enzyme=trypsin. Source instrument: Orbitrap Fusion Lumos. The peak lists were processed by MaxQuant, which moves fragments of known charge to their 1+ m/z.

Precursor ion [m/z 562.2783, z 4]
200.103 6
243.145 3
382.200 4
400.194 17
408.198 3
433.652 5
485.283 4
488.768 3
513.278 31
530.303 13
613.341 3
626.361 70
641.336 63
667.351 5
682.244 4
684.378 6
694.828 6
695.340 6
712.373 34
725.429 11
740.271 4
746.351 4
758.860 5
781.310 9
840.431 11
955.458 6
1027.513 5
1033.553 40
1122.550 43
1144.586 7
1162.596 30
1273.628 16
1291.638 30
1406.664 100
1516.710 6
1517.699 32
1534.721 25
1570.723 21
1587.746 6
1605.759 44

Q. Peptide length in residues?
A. Length: 20 residues.

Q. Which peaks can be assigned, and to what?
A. 626.36: y5, 725.43: y6, 488.77: y9^2, 1033.55: y10, 1162.60: y11, 1291.64: y12, 1406.66: y13, 1534.72: y14, 1605.76: y15, 400.19: b3, 513.28: b4, 641.34: b5, 712.37: b6, 840.43: b7, 955.46: b8, 1144.59: y11-18, 1273.63: y12-18, 694.83: y13-18^2, 1516.71: y14-18, 1517.70: y14-17, 758.86: y14-18^2, 1587.75: y15-18, 695.34: b6-17, 485.28: a4, 613.34: a5, 684.38: a6, 200.10: int. QA

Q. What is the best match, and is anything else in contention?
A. DRQLQAQDEEGGGHVPERPK [very strong]